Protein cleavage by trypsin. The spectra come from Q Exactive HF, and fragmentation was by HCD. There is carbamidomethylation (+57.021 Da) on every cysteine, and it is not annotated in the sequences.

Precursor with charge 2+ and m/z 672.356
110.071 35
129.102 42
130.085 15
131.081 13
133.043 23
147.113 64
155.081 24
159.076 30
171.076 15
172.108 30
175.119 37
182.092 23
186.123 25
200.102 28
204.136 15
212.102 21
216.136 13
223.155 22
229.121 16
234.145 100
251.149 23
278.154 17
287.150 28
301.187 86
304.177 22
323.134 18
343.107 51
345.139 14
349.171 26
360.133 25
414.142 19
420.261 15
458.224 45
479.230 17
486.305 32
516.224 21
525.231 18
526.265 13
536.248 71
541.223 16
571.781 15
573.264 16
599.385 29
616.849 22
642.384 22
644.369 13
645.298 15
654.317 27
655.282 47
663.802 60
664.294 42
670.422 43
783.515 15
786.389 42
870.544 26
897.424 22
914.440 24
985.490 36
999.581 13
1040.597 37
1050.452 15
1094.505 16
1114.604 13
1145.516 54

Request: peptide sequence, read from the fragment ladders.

The precursor at m/z 672.356 with charge 2+ has a neutral mass of 1342.697 Da.

y ions: C-terminus first, starting mass water plus a proton (19.018):
y1 147.113: +128.095 = K
y2 204.136: +57.023 = G
y3 301.187: +97.051 = P
y5 486.305: +185.118 = possibly G + K (order not shown)
y6 599.385: +113.080 = L/I
y7 670.422: +71.037 = A
y8 783.515: +113.093 = L/I
y9 870.544: +87.029 = S
y10 999.581: +129.037 = E
y11 1114.604: +115.023 = D
Subtract the last y ion from the whole peptide (MH+): 229.10 = possibly Q + T (order not shown)

b series, N-terminal residue first, counted from a proton (1.007):
b2 159.076: +158.069 = possibly A + S, or G + T (order not shown)
b? 345.139: +186.063 = possibly W, or A + D, or E + G (order not shown)

Across the two ladders, b 159.076 to the complement of y 1114.604: 71.03 = A

These singly charged ions give only part of the sequence: [gap 158.069]ADESLAL[gap 185.118]PGK. Read L as L or I.

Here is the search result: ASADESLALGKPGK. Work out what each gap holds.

158.069 = AS (calculated 158.069)
185.118 = GK (calculated 185.116)
Calculated mass 1342.709 Da; observed 1342.697 Da.

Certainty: 90%
Ion assignments: 147.113 [y1], 204.136 [y2], 301.187 [y3], 486.305 [y5], 599.385 [y6], 670.422 [y7], 783.515 [y8], 870.544 [y9], 999.581 [y10], 1114.604 [y11], 159.076 [b2], 345.139 [b4], 129.102 [y1-H2O], 130.085 [y1-NH3], 186.123 [y2-H2O], 212.102 [b3-H2O], 897.424 [b10-H2O], 131.081 [a2]